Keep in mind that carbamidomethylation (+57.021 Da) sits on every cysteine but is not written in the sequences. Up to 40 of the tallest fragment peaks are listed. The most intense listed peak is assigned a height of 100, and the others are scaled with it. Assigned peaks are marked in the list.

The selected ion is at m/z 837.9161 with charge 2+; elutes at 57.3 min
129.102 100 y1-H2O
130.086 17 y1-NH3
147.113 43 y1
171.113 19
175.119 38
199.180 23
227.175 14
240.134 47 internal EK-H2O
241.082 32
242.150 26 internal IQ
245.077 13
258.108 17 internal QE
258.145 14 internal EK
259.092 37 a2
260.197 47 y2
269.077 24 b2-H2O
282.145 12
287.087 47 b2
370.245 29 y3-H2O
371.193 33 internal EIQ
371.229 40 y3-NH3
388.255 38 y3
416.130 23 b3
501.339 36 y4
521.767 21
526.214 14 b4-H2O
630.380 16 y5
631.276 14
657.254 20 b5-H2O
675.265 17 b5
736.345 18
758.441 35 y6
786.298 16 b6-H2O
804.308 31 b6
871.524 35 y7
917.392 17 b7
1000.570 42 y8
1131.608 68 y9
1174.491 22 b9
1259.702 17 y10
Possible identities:
1) (ac)-DEEKMEIQEIQLK (0.50)
2) (ac)-DEEKMELQEIQLK (0.50)
The sequence fits with Ile and with Leu.
Observed mass: 1673.818 Da

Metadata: The sample material stems from Homo sapiens. Sample details: clinical group: histologically normal; time: adult; material: heart; extract: SDS-PAGE gel protein fractionation; method: gel fractionation, LTQ Orbitrap Elite; fraction: 15. The digesting enzyme was trypsin. Frag. method: HCD.